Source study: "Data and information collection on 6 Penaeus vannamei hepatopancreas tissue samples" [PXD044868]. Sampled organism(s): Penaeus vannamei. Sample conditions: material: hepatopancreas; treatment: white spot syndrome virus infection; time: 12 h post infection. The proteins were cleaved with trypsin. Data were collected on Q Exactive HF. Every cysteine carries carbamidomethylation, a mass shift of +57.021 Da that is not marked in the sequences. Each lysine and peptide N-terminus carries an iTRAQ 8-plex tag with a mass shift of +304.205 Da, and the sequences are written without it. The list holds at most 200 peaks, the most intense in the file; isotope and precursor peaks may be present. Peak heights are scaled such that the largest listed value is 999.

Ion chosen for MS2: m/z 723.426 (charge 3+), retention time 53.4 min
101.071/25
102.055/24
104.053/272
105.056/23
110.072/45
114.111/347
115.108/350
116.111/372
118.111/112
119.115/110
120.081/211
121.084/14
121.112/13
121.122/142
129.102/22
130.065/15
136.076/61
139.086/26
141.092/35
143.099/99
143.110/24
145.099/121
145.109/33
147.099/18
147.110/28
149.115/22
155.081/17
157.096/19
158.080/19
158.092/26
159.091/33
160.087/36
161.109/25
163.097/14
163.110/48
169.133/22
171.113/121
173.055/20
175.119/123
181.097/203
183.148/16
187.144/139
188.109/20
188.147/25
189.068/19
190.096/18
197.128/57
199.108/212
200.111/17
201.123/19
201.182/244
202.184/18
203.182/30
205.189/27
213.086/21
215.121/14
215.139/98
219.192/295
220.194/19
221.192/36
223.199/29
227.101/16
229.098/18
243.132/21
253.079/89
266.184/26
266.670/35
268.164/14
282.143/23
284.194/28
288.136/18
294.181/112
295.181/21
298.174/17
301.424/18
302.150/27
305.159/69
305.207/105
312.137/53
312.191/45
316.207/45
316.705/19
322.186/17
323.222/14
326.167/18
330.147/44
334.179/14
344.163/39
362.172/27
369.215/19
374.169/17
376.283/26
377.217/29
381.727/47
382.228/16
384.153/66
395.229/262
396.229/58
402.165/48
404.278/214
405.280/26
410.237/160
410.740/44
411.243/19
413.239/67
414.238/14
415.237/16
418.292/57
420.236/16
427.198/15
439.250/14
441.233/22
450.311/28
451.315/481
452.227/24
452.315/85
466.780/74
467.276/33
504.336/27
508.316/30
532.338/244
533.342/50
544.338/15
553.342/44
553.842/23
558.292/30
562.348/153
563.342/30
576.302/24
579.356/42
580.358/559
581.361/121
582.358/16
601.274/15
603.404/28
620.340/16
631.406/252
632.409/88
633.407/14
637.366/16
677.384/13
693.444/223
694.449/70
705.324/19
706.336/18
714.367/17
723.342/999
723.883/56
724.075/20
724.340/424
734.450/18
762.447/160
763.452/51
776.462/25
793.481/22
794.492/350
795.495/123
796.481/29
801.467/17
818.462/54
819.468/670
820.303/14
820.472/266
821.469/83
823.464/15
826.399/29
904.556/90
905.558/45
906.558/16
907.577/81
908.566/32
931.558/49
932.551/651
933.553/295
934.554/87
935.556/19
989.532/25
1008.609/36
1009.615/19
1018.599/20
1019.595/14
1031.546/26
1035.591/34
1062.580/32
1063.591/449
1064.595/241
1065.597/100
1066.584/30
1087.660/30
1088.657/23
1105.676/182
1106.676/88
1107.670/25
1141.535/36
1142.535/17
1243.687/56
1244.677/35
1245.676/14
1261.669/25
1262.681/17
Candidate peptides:
1) VQVMGIMPTITIEK 99%
Elemental formula: C83[13C]14H170N22[15N]2O26S2
Calculated monoisotopic mass: 2167.2570 Da
Source protein: Adenylyl cyclase-associated protein (C7M84_004819, A0A3R7PMB6)
Position in protein: 465-478
Taxon: Penaeus vannamei
Labelled peaks: 101.071 imm(Q); 102.055 imm(E); 104.053 imm(M); 105.056 imm(M) isotope; 114.111 tag reporter; 115.108 tag reporter; 116.111 tag reporter; 118.111 tag reporter; 119.115 tag reporter; 121.112 tag reporter; 121.122 tag reporter; 171.113 GI internal; 181.097 PT-H2O internal; 187.144 TI-CO internal; 188.147 TI-CO internal isotope; 189.068 MG internal; 197.128 TI-H2O internal; 199.108 PT internal; 200.111 PT internal isotope; 215.139 TI internal; 229.098 MP internal; 243.132 IE internal; 288.136 VMG internal; 294.181 PTI-H2O internal; 302.150 MGI internal; 312.137 MPT-H2O internal; 312.191 PTI internal; 330.147 MPT internal; 376.283 a1; 404.278 b1; 405.280 b1 isotope; 413.239 PTIT internal; 414.238 PTIT internal isotope; 451.315 y1; 452.315 y1 isotope; 532.338 b2; 533.342 b2 isotope; 544.338 y7-H2O 2+; 553.342 y7 2+; 553.842 y7 2+ isotope; 562.348 y2-H2O; 580.358 y2; 581.361 y2 isotope; 631.406 b3; 632.409 b3 isotope; 693.444 y3; 694.449 y3 isotope; 734.450 a4; 762.447 b4; 763.452 b4 isotope; 794.492 y4; 795.495 y4 isotope; 819.468 b5; 820.472 b5 isotope; 821.469 b5 2nd isotope; 904.556 a6; 905.558 a6 isotope; 906.558 a6 2nd isotope; 907.577 y5; 932.551 b6; 933.553 b6 isotope; 934.554 b6 2nd isotope; 935.556 b6 3rd isotope; 1035.591 a7; 1063.591 b7; 1064.595 b7 isotope; 1065.597 b7 2nd isotope; 1087.660 y7-H2O; 1088.657 y7-H2O isotope; 1105.676 y7; 1106.676 y7 isotope; 1107.670 y7 2nd isotope; 1243.687 b9-H2O